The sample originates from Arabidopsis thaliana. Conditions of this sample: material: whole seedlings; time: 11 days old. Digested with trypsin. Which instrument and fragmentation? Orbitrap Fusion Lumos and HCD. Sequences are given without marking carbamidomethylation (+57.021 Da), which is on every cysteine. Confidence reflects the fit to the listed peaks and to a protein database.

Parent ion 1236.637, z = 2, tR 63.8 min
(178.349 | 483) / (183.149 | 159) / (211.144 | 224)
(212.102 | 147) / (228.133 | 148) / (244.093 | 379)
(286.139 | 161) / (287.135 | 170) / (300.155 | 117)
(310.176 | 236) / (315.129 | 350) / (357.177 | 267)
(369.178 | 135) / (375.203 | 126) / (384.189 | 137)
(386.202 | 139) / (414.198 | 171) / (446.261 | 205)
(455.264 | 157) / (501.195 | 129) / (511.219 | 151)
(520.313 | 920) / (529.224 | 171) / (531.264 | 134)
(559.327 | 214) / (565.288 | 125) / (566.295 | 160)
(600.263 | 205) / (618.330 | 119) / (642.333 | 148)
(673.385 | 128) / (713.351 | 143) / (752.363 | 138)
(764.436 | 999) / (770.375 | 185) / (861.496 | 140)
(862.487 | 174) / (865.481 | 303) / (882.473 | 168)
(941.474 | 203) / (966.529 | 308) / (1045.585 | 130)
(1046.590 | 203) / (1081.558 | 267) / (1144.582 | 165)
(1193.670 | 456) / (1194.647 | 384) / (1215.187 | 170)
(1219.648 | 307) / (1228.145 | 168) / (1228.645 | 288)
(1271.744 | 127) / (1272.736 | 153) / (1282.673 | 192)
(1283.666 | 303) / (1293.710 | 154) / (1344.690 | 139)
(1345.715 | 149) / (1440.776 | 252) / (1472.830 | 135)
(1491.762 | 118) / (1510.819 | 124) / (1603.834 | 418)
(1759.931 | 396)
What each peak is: 310.176 -> y(2) +YK, 520.313 -> y(4) +PL, 764.436 -> y(6) +PF, 865.481 -> y(7) +T, 966.529 -> y(8) +T, 1081.558 -> y(9) +D, 1194.647 -> y(10) +L, 1293.710 -> y(11) +V, 1440.776 -> y(12) +F, 1603.834 -> y(13) +Y, 1759.931 -> y(15) +GV, 244.093 -> b(3) +AGD, 315.129 -> b(4) +A, 414.198 -> b(5) +V, 529.224 -> b(6) +D, 600.263 -> b(7) +A, 713.351 -> b(8) +L, 770.375 -> b(9) +G, 511.219 -> b(6)-H2O, 752.363 -> b(9)-H2O, 287.135 -> a(4), 386.202 -> a(5), 183.149 -> int. PL-CO, 211.144 -> int. PL, 286.139 -> int. DAV, 300.155 -> int. DAL, 357.177 -> int. AVDA, 455.264 -> int. PFPL, 618.330 -> int. PFPLY
What it could be: {"AGDAVDALGVYFVLDTTPFPLYK": "99%"}
Calculated monoisotopic mass: 2471.2624 Da
Cleavages seen: 17 of 22
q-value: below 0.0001
Neutral mass: 2471.259 Da